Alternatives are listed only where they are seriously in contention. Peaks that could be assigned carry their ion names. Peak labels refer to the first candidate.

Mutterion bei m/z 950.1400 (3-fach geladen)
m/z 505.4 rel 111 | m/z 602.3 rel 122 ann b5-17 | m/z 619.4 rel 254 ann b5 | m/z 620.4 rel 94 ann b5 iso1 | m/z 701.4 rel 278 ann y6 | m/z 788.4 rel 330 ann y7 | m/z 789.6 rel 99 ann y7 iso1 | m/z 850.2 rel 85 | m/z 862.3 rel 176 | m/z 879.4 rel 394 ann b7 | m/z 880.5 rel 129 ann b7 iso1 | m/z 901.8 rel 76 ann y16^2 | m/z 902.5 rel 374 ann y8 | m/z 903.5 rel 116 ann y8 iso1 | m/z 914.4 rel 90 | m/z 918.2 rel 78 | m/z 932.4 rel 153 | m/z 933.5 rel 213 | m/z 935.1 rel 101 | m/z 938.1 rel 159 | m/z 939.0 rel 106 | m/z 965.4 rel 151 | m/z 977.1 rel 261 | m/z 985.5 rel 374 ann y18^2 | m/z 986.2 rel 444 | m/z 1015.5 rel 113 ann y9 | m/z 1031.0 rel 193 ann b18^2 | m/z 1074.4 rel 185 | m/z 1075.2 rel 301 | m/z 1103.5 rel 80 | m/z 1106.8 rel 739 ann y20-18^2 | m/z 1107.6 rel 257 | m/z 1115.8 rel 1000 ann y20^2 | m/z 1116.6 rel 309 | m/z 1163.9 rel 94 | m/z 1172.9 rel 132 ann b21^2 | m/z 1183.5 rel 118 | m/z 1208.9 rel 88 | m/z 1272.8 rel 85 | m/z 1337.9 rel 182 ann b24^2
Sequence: YLDNLPYPANIQESQSINSPVAQMR
Probability: 0.90
Lower-ranked matches: nothing close
Matched intensity: 58% | Cleavages seen: 9 of 24 | Observed mass: 2847.398 Da | Residues the ladder does not order: Y1-L5, P6-Y7, P8-A9, N10-S16, P20-V21, A22-M24

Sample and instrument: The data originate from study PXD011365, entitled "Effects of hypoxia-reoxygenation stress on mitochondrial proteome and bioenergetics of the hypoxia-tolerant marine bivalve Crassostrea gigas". Organism(s): Magallana gigas. Sample conditions: material: gill mitochondria. Peptides were produced with trypsin as the protease. Peptide fragmentation: CID. Low-resolution MS/MS; allow 0.5 m/z on fragment masses.